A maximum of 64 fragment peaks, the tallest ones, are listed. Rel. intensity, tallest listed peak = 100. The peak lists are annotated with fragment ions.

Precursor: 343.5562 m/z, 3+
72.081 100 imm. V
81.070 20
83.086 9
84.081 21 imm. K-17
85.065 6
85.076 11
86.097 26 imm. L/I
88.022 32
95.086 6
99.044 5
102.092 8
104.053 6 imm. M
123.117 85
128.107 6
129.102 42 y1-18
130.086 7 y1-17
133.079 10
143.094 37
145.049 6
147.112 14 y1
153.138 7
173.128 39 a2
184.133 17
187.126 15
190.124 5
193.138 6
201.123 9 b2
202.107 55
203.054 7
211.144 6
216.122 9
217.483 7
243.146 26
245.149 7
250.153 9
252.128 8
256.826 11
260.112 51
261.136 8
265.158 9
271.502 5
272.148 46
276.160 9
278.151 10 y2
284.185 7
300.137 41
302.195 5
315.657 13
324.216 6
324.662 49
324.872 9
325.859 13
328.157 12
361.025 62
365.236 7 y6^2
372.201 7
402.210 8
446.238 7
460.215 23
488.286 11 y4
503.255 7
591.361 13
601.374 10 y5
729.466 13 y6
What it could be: {"VTVKLPLMK": "confident, 99%"}
Molecular formula: C48H89N11O11S | Precursor error: +0.4 ppm | Explained intensity: 27% | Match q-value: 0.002 | Protein: DNA-directed RNA polymerase I subunit RPA1 (POLR1A, O95602) | Residues the ladder does not order: V1-T2, P6-L7

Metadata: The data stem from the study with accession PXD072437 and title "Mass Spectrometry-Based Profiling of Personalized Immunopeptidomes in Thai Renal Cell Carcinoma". Sample species: Homo sapiens. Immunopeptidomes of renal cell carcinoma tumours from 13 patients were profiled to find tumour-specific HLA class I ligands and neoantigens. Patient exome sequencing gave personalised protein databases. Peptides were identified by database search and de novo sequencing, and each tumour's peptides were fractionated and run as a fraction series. Sample details: material: kidney tumour tissue; clinical group: renal cell carcinoma; extract: HLA class I immunopeptides (W6/32 immunoprecipitation); fraction: 4. The peptides went into the measurement without being digested by a protease. MS used: Q Exactive HF.